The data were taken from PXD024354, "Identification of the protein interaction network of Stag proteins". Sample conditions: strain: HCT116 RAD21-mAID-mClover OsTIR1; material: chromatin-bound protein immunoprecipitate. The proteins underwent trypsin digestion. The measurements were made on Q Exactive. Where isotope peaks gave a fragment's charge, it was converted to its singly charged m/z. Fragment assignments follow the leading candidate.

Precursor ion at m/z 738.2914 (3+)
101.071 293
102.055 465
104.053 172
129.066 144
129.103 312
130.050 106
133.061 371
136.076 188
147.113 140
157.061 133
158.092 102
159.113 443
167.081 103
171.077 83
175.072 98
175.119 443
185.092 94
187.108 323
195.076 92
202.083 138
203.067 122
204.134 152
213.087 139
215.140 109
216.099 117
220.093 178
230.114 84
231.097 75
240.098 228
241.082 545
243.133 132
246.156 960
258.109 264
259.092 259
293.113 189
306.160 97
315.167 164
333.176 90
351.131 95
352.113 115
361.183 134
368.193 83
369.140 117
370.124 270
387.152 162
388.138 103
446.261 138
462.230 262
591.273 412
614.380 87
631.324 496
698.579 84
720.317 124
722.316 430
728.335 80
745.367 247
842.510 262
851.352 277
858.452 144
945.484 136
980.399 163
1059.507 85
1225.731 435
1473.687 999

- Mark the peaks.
  175.12 = y1, 246.16 = y2, 361.18 = y3, 462.23 = y4, 591.27 = y5, 722.32 = y6, 851.35 = y7, 980.40 = y8, 258.11 = b2, 387.15 = b3, 158.09 = y1-NH3, 240.10 = b2-H2O, 241.08 = b2-NH3, 369.14 = b3-H2O, 370.12 = b3-NH3, 101.07 = a1, 230.11 = a2, 388.14 = int EEE, 102.06 = immonium E, 104.05 = immonium M

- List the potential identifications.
  QEEMNSQQEEEEMETDAR 99%

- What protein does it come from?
  Splicing factor 3B subunit 2 (SF3B2, Q13435), residues 284 to 301.